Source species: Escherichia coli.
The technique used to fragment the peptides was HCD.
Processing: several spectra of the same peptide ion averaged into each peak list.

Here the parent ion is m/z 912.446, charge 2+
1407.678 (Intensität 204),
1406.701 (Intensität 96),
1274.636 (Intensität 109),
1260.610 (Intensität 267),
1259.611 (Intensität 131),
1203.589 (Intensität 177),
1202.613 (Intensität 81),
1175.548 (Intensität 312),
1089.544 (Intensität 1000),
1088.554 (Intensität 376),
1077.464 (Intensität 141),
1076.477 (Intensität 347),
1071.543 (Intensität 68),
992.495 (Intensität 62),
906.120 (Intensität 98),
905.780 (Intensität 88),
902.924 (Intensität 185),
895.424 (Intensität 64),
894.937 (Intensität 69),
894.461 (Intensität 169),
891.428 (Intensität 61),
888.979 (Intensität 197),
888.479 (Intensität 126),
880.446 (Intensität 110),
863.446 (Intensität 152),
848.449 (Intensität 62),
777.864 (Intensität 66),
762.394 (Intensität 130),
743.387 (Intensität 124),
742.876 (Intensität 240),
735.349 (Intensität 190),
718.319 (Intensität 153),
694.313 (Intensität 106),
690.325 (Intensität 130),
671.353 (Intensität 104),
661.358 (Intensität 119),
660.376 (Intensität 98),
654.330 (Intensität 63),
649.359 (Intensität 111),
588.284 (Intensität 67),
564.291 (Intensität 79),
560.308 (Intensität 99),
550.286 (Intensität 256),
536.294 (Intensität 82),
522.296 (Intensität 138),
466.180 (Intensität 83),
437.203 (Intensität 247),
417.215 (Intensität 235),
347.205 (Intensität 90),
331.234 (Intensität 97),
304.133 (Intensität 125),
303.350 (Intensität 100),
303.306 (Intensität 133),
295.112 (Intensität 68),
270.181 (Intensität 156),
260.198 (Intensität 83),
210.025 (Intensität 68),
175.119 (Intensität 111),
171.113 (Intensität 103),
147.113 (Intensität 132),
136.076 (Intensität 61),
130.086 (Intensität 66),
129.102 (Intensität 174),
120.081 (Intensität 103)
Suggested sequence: IGVM[Oxidation]FGNPETTTGGN[Deamidated]ALK
Confidence: 99%
Mods: oxidation on M4 and deamidation on N15
Elemental formula: C78H126N20O28S
Explained intensity: 48%
Backbone bonds with an ion: 14 of 17
Organism: Escherichia coli
Order not fixed by the main ion series: I1-G2, G13-N15
Fragment annotation:
- 147.113: y1+
- 260.198: y2+
- 331.234: y3+
- 560.308: y6+
- 661.358: y7+
- 762.394: y8+
- 863.446: y9+
- 992.495: y10+
- 1089.544: y11+
- 1203.589: y12+
- 1260.610: y13+
- 1407.678: y14+
- 777.864: y15++
- 171.113: b2+
- 270.181: b3+
- 417.215: b4+
- 564.291: b5+
- 735.349: b7+
- 129.102: y1-H2O+
- 130.086: y1-NH3+
- 1071.543: y11-H2O+
- 671.353: b7-CH4SO+
- 718.319: b7-NH3+
- 536.294: a5+
- 880.446: precursor-CH4SO++
- 295.112: internal-M[Oxidation]F
- 304.133: internal-GVM[Oxidation]
- 466.180: internal-M[Oxidation]FGN
- 120.081: F immonium